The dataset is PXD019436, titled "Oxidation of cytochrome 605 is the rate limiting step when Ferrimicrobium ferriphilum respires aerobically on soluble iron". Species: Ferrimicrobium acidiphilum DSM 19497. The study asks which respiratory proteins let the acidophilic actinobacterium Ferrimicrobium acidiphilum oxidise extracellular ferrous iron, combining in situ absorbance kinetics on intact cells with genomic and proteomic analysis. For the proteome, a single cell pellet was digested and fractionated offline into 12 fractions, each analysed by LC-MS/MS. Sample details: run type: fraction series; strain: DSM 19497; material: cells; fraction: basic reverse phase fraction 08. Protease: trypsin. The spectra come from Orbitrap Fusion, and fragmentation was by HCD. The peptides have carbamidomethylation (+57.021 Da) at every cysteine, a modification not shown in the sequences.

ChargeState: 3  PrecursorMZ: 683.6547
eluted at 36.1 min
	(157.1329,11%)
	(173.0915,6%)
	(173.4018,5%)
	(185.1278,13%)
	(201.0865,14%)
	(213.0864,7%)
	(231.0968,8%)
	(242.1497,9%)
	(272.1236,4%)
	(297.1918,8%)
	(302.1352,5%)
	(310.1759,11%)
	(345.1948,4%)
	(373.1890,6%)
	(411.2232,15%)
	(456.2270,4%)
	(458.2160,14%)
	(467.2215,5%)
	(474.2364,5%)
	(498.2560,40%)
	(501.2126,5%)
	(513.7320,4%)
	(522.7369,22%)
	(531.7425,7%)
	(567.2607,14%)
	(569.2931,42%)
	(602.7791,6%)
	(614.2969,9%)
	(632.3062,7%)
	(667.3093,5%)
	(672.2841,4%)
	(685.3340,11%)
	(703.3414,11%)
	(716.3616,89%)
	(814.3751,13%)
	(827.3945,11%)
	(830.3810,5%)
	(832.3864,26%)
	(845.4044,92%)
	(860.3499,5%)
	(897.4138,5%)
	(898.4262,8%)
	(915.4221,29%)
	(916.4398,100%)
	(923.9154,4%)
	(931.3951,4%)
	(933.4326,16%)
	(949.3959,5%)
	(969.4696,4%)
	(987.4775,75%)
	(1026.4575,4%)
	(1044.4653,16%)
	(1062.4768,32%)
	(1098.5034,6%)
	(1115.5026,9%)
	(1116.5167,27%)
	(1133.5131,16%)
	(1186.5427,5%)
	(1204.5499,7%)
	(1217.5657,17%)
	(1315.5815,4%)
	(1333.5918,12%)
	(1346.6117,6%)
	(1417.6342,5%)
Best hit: LAGMTGTAETEAAEFASTYK (very high)
Modified residues: none
Molecular formula: C88H137N21O33S
Calculated monoisotopic mass: 2047.9408 Da
Precursor mass error: +0.7 ppm
Explained intensity: 87%
Backbone bonds with an ion: 16 of 19
Taxon: Ferrimicrobium acidiphilum
Observed mass: 2047.942 Da
Labelled peaks: {"a2": 157.1329, "int. TA": 173.0915, "b2": 185.1278, "int. AE": 201.0865, "int. ET-H2O": 213.0864, "int. ET": 231.0968, "b3": 242.1497, "int. EAA": 272.1236, "int. TAE": 302.1352, "y2": 310.1759, "a4": 345.1948, "b4": 373.1890, "y3": 411.2232, "b5-H2O": 456.2270, "b5": 474.2364, "y4": 498.2560, "y5": 569.2931, "b7-H2O": 614.2969, "b7": 632.3062, "b8-H2O": 685.3340, "b8": 703.3414, "y6": 716.3616, "b9-H2O": 814.3751, "y7-H2O": 827.3945, "b9": 832.3864, "y7": 845.4044, "y8-H2O": 898.4262, "b10-H2O": 915.4221, "y8": 916.4398, "y18-H2O 2+": 923.9154, "b10": 933.4326, "y9-H2O": 969.4696, "y9": 987.4775, "b11-H2O": 1044.4653, "b11": 1062.4768, "y10-H2O": 1098.5034, "b12-H2O": 1115.5026, "y10": 1116.5167, "b12": 1133.5131, "b13-H2O": 1186.5427, "b13": 1204.5499, "y11": 1217.5657, "b14-H2O": 1315.5815, "b14": 1333.5918, "y12": 1346.6117, "y13": 1417.6342}